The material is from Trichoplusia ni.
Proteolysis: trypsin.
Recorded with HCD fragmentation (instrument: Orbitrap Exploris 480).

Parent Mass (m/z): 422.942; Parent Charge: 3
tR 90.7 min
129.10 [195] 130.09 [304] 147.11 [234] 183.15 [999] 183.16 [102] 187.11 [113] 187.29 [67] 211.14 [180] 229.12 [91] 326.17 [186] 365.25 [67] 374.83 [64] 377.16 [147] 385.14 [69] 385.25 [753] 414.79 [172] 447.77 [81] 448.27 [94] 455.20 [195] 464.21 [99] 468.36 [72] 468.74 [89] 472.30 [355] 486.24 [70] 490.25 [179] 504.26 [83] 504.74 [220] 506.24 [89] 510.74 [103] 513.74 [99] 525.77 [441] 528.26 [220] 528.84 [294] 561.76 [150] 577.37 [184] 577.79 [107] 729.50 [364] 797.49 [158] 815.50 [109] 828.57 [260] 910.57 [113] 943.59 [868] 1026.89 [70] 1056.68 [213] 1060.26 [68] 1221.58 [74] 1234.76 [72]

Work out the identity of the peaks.
y1 = 147.11 | y6 = 729.50 | y6 2+ = 365.25 | y7 = 828.57 | y7 2+ = 414.79 | y8 = 943.59 | y8 2+ = 472.30 | y9 = 1056.68 | y9 2+ = 528.84 | y10 2+ = 577.37 | y10 3+ = 385.25 | b2 = 211.14 | b8 2+ = 447.77 | y1-H2O = 129.10 | y1-NH3 = 130.09 | a2 = 183.15 | internal VS = 187.11 | internal ID = 229.12 | internal PID = 326.17

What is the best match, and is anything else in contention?
IPIDVSLRLLK
Confidence: 0.99
Alternative assignments: nothing close